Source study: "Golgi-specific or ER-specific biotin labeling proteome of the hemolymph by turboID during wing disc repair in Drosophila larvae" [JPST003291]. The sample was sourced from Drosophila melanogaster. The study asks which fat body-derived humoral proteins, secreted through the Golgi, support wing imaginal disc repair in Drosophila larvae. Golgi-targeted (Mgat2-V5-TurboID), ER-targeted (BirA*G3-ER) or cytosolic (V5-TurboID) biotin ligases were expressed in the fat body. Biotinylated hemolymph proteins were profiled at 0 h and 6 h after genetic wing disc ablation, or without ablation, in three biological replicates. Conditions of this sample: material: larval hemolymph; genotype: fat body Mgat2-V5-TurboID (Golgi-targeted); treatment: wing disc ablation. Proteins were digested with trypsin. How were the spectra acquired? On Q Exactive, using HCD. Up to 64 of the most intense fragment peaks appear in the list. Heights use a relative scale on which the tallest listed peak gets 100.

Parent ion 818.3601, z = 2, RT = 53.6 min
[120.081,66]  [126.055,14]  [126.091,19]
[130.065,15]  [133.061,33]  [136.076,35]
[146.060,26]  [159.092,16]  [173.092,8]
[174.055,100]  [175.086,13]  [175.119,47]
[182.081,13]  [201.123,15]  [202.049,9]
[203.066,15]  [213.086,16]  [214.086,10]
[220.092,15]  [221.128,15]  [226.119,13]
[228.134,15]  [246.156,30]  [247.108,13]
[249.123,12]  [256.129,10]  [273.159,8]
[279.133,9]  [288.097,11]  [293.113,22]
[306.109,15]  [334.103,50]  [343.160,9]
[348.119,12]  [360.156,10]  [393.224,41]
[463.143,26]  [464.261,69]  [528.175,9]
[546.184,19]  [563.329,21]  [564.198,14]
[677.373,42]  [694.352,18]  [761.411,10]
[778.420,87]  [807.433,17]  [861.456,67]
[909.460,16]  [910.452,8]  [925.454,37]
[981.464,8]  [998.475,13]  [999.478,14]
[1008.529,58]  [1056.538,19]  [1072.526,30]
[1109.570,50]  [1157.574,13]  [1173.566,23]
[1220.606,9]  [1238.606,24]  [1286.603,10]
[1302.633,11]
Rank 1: DW(diox)ETFM(ox)TNVAFAR
Posterior probability: 0.90
Mods: dioxidation on W2 and oxidation on M6
Formula: C72H102N18O24S
Calculated mass: 1634.7035 Da
Share of listed intensity explained: 56%
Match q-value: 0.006
Protein: Larval serum protein 1 alpha chain (Lsp1alpha, P11995)
Annotation:
[120.081,66] [imm F]  [126.055,14] [none]  [126.091,19] [none]
[130.065,15] [none]  [133.061,33] [none]  [136.076,35] [none]
[146.060,26] [none]  [159.092,16] [imm W]  [173.092,8] [none]
[174.055,100] [none]  [175.086,13] [none]  [175.119,47] [y1]
[182.081,13] [none]  [201.123,15] [none]  [202.049,9] [none]
[203.066,15] [none]  [213.086,16] [none]  [214.086,10] [none]
[220.092,15] [none]  [221.128,15] [TF-CO internal]  [226.119,13] [none]
[228.134,15] [none]  [246.156,30] [y2]  [247.108,13] [none]
[249.123,12] [TF internal]  [256.129,10] [none]  [273.159,8] [none]
[279.133,9] [none]  [288.097,11] [none]  [293.113,22] [none]
[306.109,15] [a2]  [334.103,50] [b2]  [343.160,9] [none]
[348.119,12] [W(diox)E internal]  [360.156,10] [none]  [393.224,41] [y3]
[463.143,26] [b3]  [464.261,69] [y4]  [528.175,9] [none]
[546.184,19] [b4-H2O]  [563.329,21] [y5]  [564.198,14] [b4]
[677.373,42] [y6]  [694.352,18] [none]  [761.411,10] [none]
[778.420,87] [y7]  [807.433,17] [none]  [861.456,67] [y8-CH4SO]
[909.460,16] [none]  [910.452,8] [none]  [925.454,37] [y8]
[981.464,8] [none]  [998.475,13] [none]  [999.478,14] [none]
[1008.529,58] [y9-CH4SO]  [1056.538,19] [none]  [1072.526,30] [y9]
[1109.570,50] [y10-CH4SO]  [1157.574,13] [none]  [1173.566,23] [y10]
[1220.606,9] [none]  [1238.606,24] [none]  [1286.603,10] [none]
[1302.633,11] [none]